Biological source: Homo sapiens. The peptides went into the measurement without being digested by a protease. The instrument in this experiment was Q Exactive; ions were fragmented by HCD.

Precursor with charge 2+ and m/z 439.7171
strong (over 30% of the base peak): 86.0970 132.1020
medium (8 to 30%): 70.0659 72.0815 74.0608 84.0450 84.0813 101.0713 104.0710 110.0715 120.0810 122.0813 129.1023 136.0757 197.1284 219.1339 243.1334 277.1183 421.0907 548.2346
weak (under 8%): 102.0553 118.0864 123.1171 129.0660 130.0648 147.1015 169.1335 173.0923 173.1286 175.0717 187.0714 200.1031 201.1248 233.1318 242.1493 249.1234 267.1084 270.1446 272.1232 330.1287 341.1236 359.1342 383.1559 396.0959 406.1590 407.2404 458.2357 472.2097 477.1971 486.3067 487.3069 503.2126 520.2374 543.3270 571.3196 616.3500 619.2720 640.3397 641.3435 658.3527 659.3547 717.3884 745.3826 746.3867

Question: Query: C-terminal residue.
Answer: L/I = leucine or isoleucine.

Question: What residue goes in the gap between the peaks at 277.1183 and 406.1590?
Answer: The peaks are 129.0407 apart, matching glutamate (E) with residue mass 129.0426.

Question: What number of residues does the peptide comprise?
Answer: 8 amino acid residues.

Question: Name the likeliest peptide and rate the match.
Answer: FEEAAAQL
ID confidence: very high, 98%
Alternatives: none

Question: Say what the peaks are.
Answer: 132.1020 = y1, 277.1183 = b2, 406.1590 = b3, 477.1971 = b4, 548.2346 = b5, 619.2720 = b6, 242.1493 = y2-H2O, 243.1334 = y2-NH3, 249.1234 = a2, 520.2374 = a5, 272.1232 = int(EAA), 330.1287 = int(EEA), 84.0450 = E-H2O immonium, 86.0970 = L/I immonium, 101.0713 = Q immonium, 102.0553 = E immonium, 120.0810 = F immonium